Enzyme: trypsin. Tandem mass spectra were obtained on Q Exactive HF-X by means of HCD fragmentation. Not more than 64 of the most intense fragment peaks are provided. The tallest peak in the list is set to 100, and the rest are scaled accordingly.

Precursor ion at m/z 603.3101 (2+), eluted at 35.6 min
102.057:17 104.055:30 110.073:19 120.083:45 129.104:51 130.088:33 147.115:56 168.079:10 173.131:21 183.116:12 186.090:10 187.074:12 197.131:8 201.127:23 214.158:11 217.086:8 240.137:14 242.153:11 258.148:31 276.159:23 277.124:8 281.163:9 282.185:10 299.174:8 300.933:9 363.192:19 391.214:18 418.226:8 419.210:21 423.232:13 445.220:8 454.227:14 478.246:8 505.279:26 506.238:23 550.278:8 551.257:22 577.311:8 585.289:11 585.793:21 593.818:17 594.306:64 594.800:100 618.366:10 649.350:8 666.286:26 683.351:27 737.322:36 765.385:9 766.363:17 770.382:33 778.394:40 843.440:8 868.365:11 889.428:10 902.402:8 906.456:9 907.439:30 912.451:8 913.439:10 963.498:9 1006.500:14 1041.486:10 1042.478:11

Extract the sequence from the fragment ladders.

Precursor at m/z 603.3101 and 2+, hence neutral mass 1204.606 Da.

The y ladder begins at 19.018 (water plus a proton) and is read from the C-terminus:
y1 147.115: +128.097 = K
y2 276.159: +129.044 = E
y3 423.232: +147.073 = F
y5 683.351: +260.119 = a gap that may be L/I + M(+15.99), or P + Y (this step gives no order)
y6 770.382: +87.031 = S
y7 907.439: +137.057 = H
The gap from the last y ion to the whole peptide (MH+) is 298.17, which corresponds to an open gap

b ions: N-terminus first, starting mass one proton (1.007):
b2 186.090: +185.083 = a gap that may be A + N, or G + Q (this step gives no order)
b3 299.174: +113.084 = L/I

Combined: [gap 185.083]LHS[gap 260.119]FEK. These steps give only the mass of each gap. Leu and Ile weigh the same, so both are written L.

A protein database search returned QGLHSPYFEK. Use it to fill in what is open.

QG weighs 185.080, for the gap of 185.083.
PY weighs 260.116, for the gap of 260.119.
Calculated mass 1204.588 Da; observed 1204.606 Da.

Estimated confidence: 99%
Matched peaks: y1 147.115, y2 276.159, y3 423.232, y5 683.351, y6 770.382, y7 907.439, y7^2+ 454.227, b2 186.090, b3 299.174, y1-H2O 129.104, y1-NH3 130.088, y2-H2O 258.148, y7-H2O 889.428, y7-H2O^2+ 445.220, b2-H2O 168.079, b3-H2O 281.163, b4-H2O 418.226, b4-NH3 419.210, b5-NH3 506.238, b7-H2O 765.385, b7-NH3 766.363, b8-H2O 912.451, b8-NH3 913.439, b9-H2O 1041.486, b9-NH3 1042.478, p-H2O^2+ 594.306, p-NH3^2+ 594.800, internal-FE 277.124, imm. E 102.057, imm. H 110.073, imm. F 120.083